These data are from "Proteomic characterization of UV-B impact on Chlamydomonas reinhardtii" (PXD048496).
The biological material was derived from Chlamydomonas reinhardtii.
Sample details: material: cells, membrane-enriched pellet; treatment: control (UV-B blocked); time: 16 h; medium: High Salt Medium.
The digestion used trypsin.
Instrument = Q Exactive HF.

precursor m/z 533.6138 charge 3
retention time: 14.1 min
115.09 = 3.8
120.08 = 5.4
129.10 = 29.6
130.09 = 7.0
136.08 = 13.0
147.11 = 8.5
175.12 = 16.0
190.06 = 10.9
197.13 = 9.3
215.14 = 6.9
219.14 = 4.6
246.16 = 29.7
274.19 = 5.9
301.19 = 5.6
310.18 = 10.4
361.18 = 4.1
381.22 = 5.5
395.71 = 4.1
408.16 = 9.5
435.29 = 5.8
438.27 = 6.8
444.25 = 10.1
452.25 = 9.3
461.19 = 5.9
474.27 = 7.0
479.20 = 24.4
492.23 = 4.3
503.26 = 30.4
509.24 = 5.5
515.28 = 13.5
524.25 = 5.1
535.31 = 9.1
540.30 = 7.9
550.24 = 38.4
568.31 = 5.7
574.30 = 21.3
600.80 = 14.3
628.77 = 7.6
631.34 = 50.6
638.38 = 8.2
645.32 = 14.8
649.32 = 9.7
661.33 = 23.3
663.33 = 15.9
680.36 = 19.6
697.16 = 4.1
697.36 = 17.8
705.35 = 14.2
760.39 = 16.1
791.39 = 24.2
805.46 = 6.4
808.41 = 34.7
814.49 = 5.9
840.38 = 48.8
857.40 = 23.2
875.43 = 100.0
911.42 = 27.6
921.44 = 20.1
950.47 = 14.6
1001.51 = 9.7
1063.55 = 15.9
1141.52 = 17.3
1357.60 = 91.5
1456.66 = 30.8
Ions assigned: y1 147.11, y2 310.18, y3 381.22, y4 452.25, y6 680.36, y7 808.41, b3 408.16, b4 479.20, b5 550.24, b10^2 574.30, y1-18 129.10, y1-17 130.09, y7-17 791.39, y7-18^2 395.71, b4-18 461.19, b6-18 645.32, imm Y 136.08
Interpretation: (+27.99)-NHQAALKQEVAAYK
Probability correct: 0.90
Next best: -
Mass error: -1.1 ppm; Share of listed intensity explained: 26%; Bonds covered: 9 of 13; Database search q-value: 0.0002; Order taken from the database: N1-Q3, L6-K7, E9-V10